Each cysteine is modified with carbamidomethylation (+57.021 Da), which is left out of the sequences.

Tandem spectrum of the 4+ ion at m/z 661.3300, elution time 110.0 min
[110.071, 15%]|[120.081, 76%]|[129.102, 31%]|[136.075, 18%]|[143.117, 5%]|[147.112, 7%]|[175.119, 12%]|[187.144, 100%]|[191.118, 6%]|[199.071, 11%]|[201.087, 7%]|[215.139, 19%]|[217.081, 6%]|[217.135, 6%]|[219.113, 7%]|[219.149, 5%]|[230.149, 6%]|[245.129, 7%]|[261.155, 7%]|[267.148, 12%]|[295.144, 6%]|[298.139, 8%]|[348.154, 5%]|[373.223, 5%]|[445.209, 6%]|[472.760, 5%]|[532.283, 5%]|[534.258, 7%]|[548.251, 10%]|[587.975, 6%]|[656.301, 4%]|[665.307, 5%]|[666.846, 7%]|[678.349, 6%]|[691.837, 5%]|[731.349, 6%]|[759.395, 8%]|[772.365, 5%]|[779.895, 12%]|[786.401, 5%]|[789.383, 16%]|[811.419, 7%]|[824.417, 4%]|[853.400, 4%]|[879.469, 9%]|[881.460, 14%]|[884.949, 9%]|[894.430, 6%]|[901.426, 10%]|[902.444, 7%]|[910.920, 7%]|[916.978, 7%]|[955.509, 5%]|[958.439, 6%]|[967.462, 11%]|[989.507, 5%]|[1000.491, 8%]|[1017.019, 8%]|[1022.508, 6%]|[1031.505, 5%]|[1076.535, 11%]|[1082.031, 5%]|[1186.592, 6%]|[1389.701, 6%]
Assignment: ESVFFAEAPFKAEISSIQENKDR
Confidence: 0.99
Modifications: none
Formula: C118H180N30O39
Calculated monoisotopic mass: 2641.3024 Da
Mass error: -4.3 ppm
Matched intensity: 35%
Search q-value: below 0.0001
Protein: Ankycorbin (Rai14, Q9EP71)
Precursor neutral mass: 2641.291 Da
Labelled peaks: 120.081 [F immonium]; 175.119 [y1+]; 199.071 [b2-H2O+]; 217.081 [b2+]; 298.139 [b3-H2O+]; 348.154 [FAE internal]; 373.223 [PFK internal]; 445.209 [b4-H2O+]; 532.283 [y4+]; 587.975 [y15+++]; 678.349 [y18+++]; 759.395 [y13++]; 772.365 [y6-NH3+]; 789.383 [y6+]; 824.417 [y14-NH3++]; 881.460 [y15++]; 916.978 [y16++]; 989.507 [y8+]; 1017.019 [y18++]; 1076.535 [y9+]; 1082.031 [y19-NH3++]; 1389.701 [y12+]

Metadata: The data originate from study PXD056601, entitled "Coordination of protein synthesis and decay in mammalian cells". Organism: Mus musculus. Digest: trypsin. Instrument: Orbitrap Exploris 480; fragmentation: HCD.